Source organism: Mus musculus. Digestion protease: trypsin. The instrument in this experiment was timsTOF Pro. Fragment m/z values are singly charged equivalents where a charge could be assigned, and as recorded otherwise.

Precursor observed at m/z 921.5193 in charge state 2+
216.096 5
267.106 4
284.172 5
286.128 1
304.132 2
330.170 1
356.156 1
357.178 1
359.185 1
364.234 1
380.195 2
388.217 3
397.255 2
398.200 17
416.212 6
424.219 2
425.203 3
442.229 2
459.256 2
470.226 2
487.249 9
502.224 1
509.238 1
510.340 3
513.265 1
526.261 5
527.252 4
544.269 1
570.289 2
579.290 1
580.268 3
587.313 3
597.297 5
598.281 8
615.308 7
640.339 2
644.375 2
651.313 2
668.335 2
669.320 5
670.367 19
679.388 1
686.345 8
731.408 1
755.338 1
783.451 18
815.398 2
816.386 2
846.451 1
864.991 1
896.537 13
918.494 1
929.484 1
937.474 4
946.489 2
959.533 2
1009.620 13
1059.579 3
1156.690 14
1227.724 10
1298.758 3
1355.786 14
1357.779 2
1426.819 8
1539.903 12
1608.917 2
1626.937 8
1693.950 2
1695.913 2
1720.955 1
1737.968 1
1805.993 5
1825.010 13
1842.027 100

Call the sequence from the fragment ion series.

The neutral mass of the precursor (m/z 921.5193, 2+) is 1841.024 Da.

y ladder (C-terminus first), start = water + proton (19.018):
y2 284.172: +265.154 = a mass that would fit H + K
y3 397.255: +113.083 = L/I
y4 510.340: +113.085 = L/I
y5 670.367: +160.027 = C(+57.02)
y6 783.451: +113.084 = L/I
y7 896.537: +113.086 = L/I
y8 1009.620: +113.083 = L/I
y9 1156.690: +147.070 = F
y10 1227.724: +71.034 = A
y11 1298.758: +71.034 = A
y12 1355.786: +57.028 = G
y13 1426.819: +71.033 = A
y14 1539.903: +113.084 = L/I
y15 1626.937: +87.034 = S
Mass difference, last y ion to MH+: 215.09 = a mass that would fit N + T, or Q + S

Start at 1.007 (a proton) and follow the b series from the N-terminus:
b2 216.096: +215.089 = a mass that would fit N + T, or Q + S
b4 416.212: +200.116 = a mass that would fit L/I + S, or T + V
b5 487.249: +71.037 = A
b6 544.269: +57.020 = G
b7 615.308: +71.039 = A
b8 686.345: +71.037 = A
b10 946.489: +260.144 = a mass that would fit F + L/I
b11 1059.579: +113.090 = L/I
b? 1695.913: +636.334 = a gap, not read here
Delta mass, final b ion to full peptide (MH+ minus water): 128.11 = K

The complement of y 284.172 lies 137.05 from b 1695.913: H

Combined: [215.089]SLAGAAFLLLC[Carbamidomethyl]LLHK. These steps give only the mass of each gap. L = Leu or Ile.

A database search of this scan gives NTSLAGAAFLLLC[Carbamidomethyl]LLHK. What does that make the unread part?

NT accounts for the 215.089 gap (calc. 215.091).
Total: 1841.023 Da calculated, 1841.024 Da from the precursor.

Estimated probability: 99%
Fragment matches:
mz,ion
216.096,b2
284.172,y2
364.234,internal-LLH
388.217,a4
397.255,y3
398.200,b4-H2O
416.212,b4
459.256,a5
470.226,b5-NH3
487.249,b5
510.340,y4
526.261,b6-H2O
544.269,b6
587.313,a7
597.297,b7-H2O
598.281,b7-NH3
615.308,b7
668.335,b8-H2O
669.320,b8-NH3
670.367,y5
686.345,b8
783.451,y6
815.398,b9-H2O
816.386,b9-NH3
896.537,y7
946.489,b10
1009.620,y8
1059.579,b11
1156.690,y9
1227.724,y10
1298.758,y11
1355.786,y12
1426.819,y13
1539.903,y14
1608.917,y15-H2O
1626.937,y15
1695.913,b16
1842.027,p